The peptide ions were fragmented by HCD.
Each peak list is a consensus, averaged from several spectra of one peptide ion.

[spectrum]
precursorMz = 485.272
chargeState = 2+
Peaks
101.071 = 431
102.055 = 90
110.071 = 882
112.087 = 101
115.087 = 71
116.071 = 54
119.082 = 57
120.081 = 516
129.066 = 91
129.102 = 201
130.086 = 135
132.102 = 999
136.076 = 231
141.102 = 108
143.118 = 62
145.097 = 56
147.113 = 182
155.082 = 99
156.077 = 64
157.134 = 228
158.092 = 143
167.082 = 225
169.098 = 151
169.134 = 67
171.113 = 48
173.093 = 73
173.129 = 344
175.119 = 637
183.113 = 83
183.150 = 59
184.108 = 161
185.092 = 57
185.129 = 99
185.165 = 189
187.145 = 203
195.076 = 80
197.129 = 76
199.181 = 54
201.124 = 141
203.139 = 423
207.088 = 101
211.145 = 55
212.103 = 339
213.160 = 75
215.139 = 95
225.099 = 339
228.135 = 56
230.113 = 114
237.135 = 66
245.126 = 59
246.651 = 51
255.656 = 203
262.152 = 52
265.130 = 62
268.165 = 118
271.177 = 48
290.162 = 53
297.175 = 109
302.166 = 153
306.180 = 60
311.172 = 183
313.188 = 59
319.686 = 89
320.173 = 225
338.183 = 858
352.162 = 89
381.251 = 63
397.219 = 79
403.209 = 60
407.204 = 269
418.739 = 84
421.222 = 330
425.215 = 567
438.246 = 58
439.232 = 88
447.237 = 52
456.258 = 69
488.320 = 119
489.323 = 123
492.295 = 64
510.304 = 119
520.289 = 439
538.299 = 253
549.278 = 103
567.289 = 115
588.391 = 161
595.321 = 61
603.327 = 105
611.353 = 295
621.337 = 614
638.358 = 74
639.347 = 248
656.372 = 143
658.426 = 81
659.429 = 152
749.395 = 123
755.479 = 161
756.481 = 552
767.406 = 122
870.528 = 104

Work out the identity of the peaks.
101.071 = Imm-Q | 110.071 = Imm-H | 132.102 = y1 | 173.129 = a2 | 183.113 = b2-H2O | 185.129 = y2-H2O | 201.124 = b2 | 203.139 = y2 | 302.166 = internal SLT | 311.172 = b6-H2O(2+) | 313.188 = y3-H2O | 338.183 = b3 | 397.219 = a4 | 407.204 = b4-H2O | 425.215 = b4 | 439.232 = internal HSLT | 510.304 = a5 | 520.289 = b5-H2O | 538.299 = b5 | 611.353 = a6 | 621.337 = b6-H2O | 639.347 = b6 | 749.395 = b7-H2O | 767.406 = b7

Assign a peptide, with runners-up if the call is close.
{"TVHSLTQAL": "secure"}

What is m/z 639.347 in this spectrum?
The annotation at m/z 639.347 is b6, which stands for the first 6 residues (TVHSLT), charge 1+.